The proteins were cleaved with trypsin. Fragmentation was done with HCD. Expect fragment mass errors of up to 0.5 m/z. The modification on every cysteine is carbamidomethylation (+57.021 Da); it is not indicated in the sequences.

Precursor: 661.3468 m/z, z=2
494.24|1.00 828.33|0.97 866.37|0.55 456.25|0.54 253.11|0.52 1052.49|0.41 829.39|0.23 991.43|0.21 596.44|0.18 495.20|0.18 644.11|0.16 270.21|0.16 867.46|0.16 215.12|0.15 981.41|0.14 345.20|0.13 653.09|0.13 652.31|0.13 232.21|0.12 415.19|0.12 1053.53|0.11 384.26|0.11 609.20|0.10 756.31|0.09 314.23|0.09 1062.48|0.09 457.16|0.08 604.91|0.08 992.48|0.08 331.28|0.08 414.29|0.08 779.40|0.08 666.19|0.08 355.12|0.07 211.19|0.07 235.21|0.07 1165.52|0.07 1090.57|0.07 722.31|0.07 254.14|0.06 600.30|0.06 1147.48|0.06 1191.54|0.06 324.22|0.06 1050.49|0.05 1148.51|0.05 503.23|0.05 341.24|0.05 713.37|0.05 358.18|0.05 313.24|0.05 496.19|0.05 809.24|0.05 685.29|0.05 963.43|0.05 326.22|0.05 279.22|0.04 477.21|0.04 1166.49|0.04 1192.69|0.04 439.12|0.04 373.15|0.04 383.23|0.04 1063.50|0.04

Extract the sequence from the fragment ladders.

Precursor m/z 661.3468, charge 2+, neutral mass 1320.679 Da.

y series read C-terminus first; origin at water plus a proton (19.018):
y2 232.21: +213.19 = a gap that may be G + R, or N + V (this step gives no order)
y3 331.28: +99.07 = V
y4 494.24: +162.96 = Y
y5 609.20: +114.96 = D
y6 722.31: +113.11 = L/I
y8 866.37: +144.06 = a gap that may be G + S (this step gives no order)
y9 981.41: +115.04 = D
y10 1052.49: +71.08 = A
Beyond the last y ion, up to the whole peptide (MH+): 269.20 = a gap that may be L/I + R (this step gives no order)

b series, reading in from the N-terminus, initial value a proton (1.007):
b2 270.21: +269.20 = a gap that may be L/I + R (this step gives no order)
b3 341.24: +71.03 = A
b4 456.25: +115.01 = D
b6 600.30: +144.05 = a gap that may be G + S (this step gives no order)
b7 713.37: +113.07 = L/I
b8 828.33: +114.96 = D
b9 991.43: +163.10 = Y
b10 1090.57: +99.14 = V
b11 1147.48: +56.91 = G
Gap from the last b ion to MH+ - H2O: 156.20 = R

Partial sequence: <gap 269.20>AD<gap 144.05>LDYVGR. Any L could be I.

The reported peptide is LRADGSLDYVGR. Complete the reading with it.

269.20 = LR (calculated 269.185)
144.05 = GS (calculated 144.053)
Total: 1320.679 Da calculated, 1320.679 Da from the precursor.

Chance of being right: 0.99
Peak identities: 494.24: y4; 828.33: b8; 866.37: y8; 456.25: b4; 253.11: b2-NH3; 1052.49: y10; 829.39: b8 isotope; 991.43: b9; 270.21: b2; 867.46: y8 isotope; 215.12: y2-NH3; 981.41: y9; 653.09: precursor-NH3++; 652.31: precursor-H2O++; 232.21: y2; 1053.53: y10 isotope; 609.20: y5; 314.23: y3-NH3; 1062.48: a10; 457.16: b4 isotope; 604.91: y11++; 992.48: b9 isotope; 331.28: y3; 1090.57: b10; 722.31: y6; 600.30: b6; 1147.48: b11; 1191.54: y11-NH3; 324.22: b3-NH3; 1148.51: b11 isotope; 341.24: b3; 713.37: b7; 477.21: y4-NH3; 1192.69: y11-NH3 isotope; 439.12: b4-NH3